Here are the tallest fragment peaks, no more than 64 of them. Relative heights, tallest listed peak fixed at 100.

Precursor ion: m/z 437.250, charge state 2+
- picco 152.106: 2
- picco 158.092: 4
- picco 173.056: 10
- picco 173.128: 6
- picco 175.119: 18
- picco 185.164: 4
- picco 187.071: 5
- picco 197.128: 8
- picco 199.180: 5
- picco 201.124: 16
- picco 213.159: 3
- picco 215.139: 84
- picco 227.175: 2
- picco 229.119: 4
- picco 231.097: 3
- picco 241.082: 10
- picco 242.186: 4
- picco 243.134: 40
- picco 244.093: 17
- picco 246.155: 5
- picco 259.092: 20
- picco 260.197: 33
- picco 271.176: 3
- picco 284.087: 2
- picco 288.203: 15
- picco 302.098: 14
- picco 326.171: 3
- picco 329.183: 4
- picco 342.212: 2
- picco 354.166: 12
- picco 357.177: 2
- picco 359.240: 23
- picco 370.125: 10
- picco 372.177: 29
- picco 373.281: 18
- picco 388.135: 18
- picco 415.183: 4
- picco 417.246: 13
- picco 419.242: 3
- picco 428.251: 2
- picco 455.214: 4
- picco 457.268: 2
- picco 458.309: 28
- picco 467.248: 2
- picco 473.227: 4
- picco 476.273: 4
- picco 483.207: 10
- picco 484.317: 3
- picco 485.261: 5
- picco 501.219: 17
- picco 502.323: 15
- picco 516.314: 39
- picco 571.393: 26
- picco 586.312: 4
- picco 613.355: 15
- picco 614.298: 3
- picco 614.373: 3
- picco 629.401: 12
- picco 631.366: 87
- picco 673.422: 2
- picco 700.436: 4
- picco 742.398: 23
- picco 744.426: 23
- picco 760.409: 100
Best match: LEEELLK
Match probability: 99%
Lower-ranked matches: none in contention
Modifications: none
Elemental formula: C39H68N8O14
Monoisotopic mass: 872.4855 Da
Intensity explained: 63%
Precursor neutral mass: 872.485 Da
Assigned peaks: 199.180 is int(LL-CO) | 215.139 is a2 | 227.175 is int(LL) | 231.097 is int(EE-CO) | 241.082 is int(EE-H2O) | 242.186 is y2-H2O | 243.134 is b2 | 259.092 is int(EE) | 260.197 is y2 | 354.166 is b3-H2O | 370.125 is int(EEE-H2O) | 372.177 is b3 | 373.281 is y3 | 388.135 is int(EEE) | 473.227 is a4 | 483.207 is b4-H2O | 484.317 is y4-H2O | 485.261 is int(EELL) | 501.219 is b4 | 502.323 is y4 | 586.312 is a5 | 613.355 is y5-H2O | 614.298 is b5 | 631.366 is y5 | 742.398 is y6-H2O | 760.409 is y6
Probable co-eluting peptide: GADIVELR (2+), giving 175.119 is y1 | 244.093 is b3 | 288.203 is y2 | 357.177 is b4 | 417.246 is y3 | 516.314 is y4 | 629.401 is y5 | 744.426 is y6

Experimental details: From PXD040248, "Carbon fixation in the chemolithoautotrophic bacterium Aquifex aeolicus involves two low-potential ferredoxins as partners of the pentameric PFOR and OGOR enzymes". Sample source (organism): Aquifex aeolicus. Conditions of this sample: strain: VF5; material: cells; medium: SME mineral medium with thiosulfate under H2/CO2; time: late exponential phase; extract: total protein extract (5% SDS), S-Trap digestion. The peptides result from digestion with trypsin. Instrument: Q Exactive (fragmentation by HCD).